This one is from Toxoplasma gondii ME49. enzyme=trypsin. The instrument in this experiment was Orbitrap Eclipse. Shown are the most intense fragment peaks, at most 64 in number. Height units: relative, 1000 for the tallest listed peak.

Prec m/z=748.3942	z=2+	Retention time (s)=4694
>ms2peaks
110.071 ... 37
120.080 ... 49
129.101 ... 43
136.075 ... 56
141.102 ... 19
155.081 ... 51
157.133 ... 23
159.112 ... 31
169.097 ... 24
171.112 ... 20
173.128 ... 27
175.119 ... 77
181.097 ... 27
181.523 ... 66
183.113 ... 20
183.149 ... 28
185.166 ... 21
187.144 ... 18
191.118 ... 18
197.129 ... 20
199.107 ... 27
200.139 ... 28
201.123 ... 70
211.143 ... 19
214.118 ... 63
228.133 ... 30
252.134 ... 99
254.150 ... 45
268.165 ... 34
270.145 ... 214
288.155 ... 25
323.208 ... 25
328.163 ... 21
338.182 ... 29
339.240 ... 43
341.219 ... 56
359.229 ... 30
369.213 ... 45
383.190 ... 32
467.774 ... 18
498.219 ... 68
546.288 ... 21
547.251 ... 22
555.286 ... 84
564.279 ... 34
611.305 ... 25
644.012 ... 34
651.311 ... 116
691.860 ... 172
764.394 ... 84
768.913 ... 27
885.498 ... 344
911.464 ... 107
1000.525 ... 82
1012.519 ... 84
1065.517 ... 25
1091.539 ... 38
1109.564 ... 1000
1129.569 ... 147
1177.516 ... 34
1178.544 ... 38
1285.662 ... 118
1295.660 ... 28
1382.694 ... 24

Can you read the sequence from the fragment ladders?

Precursor neutral mass is 1494.774 Da (m/z 748.3942, charge state 2+).

y series, read from the C-terminus, beginning at water plus a proton (19.018):
y1 175.119: +156.101 = R
y2 338.182: +163.063 = Y
y4 564.279: +226.097 = possibly E + P
y5 651.311: +87.032 = S
y6 764.394: +113.083 = L/I
y7 911.464: +147.070 = F
y8 1012.519: +101.055 = T
y9 1109.564: +97.045 = P
y 1295.660: +186.096 = possibly W, or S + V
y 1382.694: +87.034 = S
From the last y ion to the whole peptide (MH+): 113.09 = L/I

b series read N-terminus first; origin at a proton (1.007):
b2 201.123: +200.116 = possibly L/I + S, or T + V
b3 288.155: +87.032 = S

The complement of y 1109.564 lies 99.07 from b 288.155: V

Result: LSSVPTFLS[226.097 Da]YR, incomplete where a mass is shown. L is written for L/I.

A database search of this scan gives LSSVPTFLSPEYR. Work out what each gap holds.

The gap of 226.097 is PE, calculated 226.095.
Peptide mass: 1494.772 Da (calculated).

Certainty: 99%
Peak labels: 120.080 (imm F) | 136.075 (imm Y) | 171.112 (internal PT-CO) | 173.128 (a(2)) | 175.119 (y(1)) | 181.097 (internal PT-H2O) | 183.113 (b(2)-H2O) | 197.129 (internal VP) | 199.107 (internal PT) | 201.123 (b(2)) | 270.145 (b(3)-H2O) | 288.155 (b(3)) | 338.182 (y(2)) | 369.213 (b(4)-H2O) | 547.251 (y(4)-NH3) | 555.286 (y(9) 2+) | 564.279 (y(4)) | 651.311 (y(5)) | 691.860 (y(12) 2+) | 764.394 (y(6)) | 911.464 (y(7)) | 1012.519 (y(8)) | 1109.564 (y(9)) | 1295.660 (y(11)) | 1382.694 (y(12))